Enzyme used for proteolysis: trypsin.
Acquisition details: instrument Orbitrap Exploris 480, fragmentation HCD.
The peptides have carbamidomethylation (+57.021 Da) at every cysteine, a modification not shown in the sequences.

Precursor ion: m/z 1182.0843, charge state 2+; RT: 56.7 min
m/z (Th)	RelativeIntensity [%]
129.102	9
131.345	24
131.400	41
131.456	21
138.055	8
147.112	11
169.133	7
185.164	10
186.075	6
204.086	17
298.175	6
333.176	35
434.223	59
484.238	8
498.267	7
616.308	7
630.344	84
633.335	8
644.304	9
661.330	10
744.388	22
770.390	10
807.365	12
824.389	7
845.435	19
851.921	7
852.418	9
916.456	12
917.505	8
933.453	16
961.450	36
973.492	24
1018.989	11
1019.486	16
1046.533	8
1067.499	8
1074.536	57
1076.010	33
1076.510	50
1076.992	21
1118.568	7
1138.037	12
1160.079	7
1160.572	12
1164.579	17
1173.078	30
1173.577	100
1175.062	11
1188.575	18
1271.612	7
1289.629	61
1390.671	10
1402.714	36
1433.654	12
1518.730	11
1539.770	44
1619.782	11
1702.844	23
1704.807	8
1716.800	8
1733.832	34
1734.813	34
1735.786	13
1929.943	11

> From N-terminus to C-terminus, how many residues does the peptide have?
Residues: 22.

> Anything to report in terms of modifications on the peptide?
Modifications to report: none.

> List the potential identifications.
VINNGYYHLNTTGATNPVTGEK (confidence 99%)

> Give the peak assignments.
y1-H2O = 129.102; y1 = 147.112; a2 = 185.164; PVT internal = 298.175; y3 = 333.176; y4 = 434.223; PVTGE internal = 484.238; b5 = 498.267; y6 = 630.344; a6 = 633.335; b6-NH3 = 644.304; b6 = 661.330; y7 = 744.388; y15++ = 770.390; b7-NH3 = 807.365; b7 = 824.389; y8 = 845.435; y16++ = 851.921; y16++ isotope = 852.418; y17++ = 933.453; b8 = 961.450; y10 = 973.492; y19++ = 1018.989; y19++ isotope = 1019.486; a9 = 1046.533; y20-NH3++ = 1067.499; b9 = 1074.536; y20++ = 1076.010; y20++ isotope = 1076.510; prec-H2O++ = 1173.078; prec-NH3++ = 1173.577; b10 = 1188.575; b11-H2O = 1271.612; b11 = 1289.629; b12 = 1390.671; y14 = 1402.714; b14 = 1518.730; y15 = 1539.770; b15 = 1619.782; y16 = 1702.844; b16-NH3 = 1716.800; b16 = 1733.832; b18 = 1929.943

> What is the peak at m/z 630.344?
The identity of the m/z 630.344 peak is y6: the last 6 residues (PVTGEK), charge 1+.

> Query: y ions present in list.
y1, y3, y4, y6, y7, y8, y10, y14, y15, y16, y17, y19 and y20.